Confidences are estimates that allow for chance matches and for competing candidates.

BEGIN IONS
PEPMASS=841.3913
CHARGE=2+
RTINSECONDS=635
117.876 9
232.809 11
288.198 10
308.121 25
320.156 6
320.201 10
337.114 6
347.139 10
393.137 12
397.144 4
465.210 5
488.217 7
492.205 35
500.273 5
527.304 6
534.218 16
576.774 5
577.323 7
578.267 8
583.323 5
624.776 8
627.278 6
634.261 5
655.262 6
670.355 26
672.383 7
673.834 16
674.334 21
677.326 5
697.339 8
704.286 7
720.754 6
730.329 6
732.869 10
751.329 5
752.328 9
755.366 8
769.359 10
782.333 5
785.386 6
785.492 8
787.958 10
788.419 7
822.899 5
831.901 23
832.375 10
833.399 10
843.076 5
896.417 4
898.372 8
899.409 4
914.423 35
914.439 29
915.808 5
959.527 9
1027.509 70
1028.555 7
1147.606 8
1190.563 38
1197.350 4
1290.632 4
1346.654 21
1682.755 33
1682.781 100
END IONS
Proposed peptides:
1. [Carbamidomethyl]-DYGVYLEDSGHTLR 70%
2. D[Carbamidomethyl]YGVYLEDSGHTLR 20%
These differ only in where the modification sits.
Organism: Mus musculus
Peak annotations, assuming the first: y2 at 288.20 | y5 at 583.32 | y6 at 670.36 | y7 at 785.39 | y8 at 914.44 | y9 at 1027.51 | y10 at 1190.56 | y12 at 1346.65 | y12++ at 673.83 | y13++ at 755.37 | b3 at 393.14 | b4 at 492.21 | b5 at 655.26 | y8-H2O at 896.42 | a2 at 308.12 | prec-H2O++ at 832.38 | YGV internal at 320.16 | DSGH internal at 397.14 | y12++ M+1 at 674.33

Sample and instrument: The sample analysed here came from Mus musculus. Conditions of this sample: method: nanoLC-MS/MS, timsTOF Pro. Digest: trypsin.